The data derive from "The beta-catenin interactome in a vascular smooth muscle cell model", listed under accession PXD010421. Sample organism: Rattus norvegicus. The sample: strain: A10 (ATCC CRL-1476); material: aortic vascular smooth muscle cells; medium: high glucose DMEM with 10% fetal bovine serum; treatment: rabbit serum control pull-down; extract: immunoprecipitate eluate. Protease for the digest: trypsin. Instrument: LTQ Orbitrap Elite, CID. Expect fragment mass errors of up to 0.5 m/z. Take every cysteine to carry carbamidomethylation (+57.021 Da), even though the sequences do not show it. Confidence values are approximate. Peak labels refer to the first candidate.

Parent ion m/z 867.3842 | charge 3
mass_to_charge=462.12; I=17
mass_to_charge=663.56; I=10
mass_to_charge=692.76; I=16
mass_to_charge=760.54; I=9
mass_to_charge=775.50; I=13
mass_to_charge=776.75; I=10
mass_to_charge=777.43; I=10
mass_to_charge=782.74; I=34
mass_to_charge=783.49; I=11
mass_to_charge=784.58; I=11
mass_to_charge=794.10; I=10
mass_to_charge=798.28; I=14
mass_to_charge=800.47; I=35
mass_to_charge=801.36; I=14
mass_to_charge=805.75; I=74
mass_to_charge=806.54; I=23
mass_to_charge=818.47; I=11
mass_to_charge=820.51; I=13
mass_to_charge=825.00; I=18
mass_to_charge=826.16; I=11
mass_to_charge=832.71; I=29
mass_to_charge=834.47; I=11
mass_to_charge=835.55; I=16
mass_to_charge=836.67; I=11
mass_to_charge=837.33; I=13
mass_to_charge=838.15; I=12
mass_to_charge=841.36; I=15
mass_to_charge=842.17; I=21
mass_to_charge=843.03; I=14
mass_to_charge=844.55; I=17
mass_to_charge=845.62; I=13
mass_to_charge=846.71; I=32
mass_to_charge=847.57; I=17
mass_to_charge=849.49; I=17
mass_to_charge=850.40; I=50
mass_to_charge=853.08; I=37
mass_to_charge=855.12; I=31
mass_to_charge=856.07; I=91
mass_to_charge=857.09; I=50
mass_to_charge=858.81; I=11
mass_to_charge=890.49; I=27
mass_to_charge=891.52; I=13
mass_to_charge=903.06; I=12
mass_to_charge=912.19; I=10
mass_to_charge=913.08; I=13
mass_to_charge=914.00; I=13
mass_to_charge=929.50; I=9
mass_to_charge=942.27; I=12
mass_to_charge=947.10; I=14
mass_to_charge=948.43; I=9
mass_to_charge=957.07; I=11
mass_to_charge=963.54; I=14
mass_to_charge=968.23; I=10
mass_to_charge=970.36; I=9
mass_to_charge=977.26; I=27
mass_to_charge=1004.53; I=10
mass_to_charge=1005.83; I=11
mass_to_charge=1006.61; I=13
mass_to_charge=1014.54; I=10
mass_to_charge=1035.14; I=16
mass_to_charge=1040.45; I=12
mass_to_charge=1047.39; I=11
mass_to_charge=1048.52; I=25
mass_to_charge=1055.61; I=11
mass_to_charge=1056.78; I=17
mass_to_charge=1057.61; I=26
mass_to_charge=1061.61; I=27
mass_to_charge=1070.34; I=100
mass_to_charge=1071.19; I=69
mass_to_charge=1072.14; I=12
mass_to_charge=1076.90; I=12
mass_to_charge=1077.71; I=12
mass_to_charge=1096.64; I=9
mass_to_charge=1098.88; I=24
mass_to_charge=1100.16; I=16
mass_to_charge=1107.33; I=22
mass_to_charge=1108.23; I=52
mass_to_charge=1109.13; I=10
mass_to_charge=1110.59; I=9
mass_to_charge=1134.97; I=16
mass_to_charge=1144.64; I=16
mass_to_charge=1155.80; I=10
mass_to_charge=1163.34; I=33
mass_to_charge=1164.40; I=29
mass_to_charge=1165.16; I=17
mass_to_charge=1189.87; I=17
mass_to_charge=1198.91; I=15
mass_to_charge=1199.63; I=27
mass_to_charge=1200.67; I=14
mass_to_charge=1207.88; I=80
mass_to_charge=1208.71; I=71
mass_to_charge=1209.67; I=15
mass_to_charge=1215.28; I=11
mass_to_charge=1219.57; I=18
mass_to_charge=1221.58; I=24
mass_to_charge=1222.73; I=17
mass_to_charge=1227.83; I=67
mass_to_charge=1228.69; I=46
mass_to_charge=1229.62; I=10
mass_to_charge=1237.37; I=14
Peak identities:
y3: 462.12
y6: 777.43
y14(2+): 855.12
b15(2+): 856.07
y7: 890.49
y7 isotope: 891.52
b9: 1006.61
b19(2+): 1070.34
b20(2+): 1163.34
y20(2+): 1207.88
b21(2+): 1227.83
Assignment: SVSLTCMINGFYPSDISVEWEK, carrying a calcium ion in place of two protons (+37.947 Da) at an undetermined site, probability 90%